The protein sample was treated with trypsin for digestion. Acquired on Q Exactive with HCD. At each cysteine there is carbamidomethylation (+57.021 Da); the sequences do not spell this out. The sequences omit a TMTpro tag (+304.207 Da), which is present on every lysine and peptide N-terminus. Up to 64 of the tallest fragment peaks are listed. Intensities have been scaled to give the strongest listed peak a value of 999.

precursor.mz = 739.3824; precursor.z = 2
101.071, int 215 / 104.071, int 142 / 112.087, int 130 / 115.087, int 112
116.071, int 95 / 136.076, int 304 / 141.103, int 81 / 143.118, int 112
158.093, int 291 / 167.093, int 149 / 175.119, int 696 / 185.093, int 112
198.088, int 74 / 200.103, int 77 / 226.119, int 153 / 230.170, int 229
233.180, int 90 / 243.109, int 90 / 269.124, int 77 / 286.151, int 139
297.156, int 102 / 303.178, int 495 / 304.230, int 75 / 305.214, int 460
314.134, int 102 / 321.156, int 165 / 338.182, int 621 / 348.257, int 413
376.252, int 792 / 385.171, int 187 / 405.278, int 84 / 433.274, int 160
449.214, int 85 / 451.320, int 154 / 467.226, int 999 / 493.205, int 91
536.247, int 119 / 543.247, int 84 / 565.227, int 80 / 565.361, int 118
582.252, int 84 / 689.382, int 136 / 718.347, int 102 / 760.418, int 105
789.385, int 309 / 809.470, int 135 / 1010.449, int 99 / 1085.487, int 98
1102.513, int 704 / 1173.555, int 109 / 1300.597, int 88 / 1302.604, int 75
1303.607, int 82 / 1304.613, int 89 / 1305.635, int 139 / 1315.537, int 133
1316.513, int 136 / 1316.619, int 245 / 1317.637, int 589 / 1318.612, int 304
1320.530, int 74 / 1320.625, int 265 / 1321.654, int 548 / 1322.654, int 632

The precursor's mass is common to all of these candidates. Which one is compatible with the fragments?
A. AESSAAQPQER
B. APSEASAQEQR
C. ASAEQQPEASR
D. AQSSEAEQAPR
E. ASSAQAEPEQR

Which one? B, APSEASAQEQR.

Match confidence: confident, 99%
Annotated peaks: 175.119 is y1 | 303.178 is y2 | 718.347 is y6 | 789.385 is y7 | 1102.513 is y10 | 376.252 is b1 | 689.382 is b4 | 760.418 is b5 | 158.093 is y1-NH3 | 286.151 is y2-NH3 | 543.247 is y4-NH3 | 1085.487 is y10-NH3 | 348.257 is a1 | 314.134 is int PSE | 385.171 is int PSEA | 101.071 is Imm-Q | 112.087 is Imm-R-NH3 | 305.214 is whole tag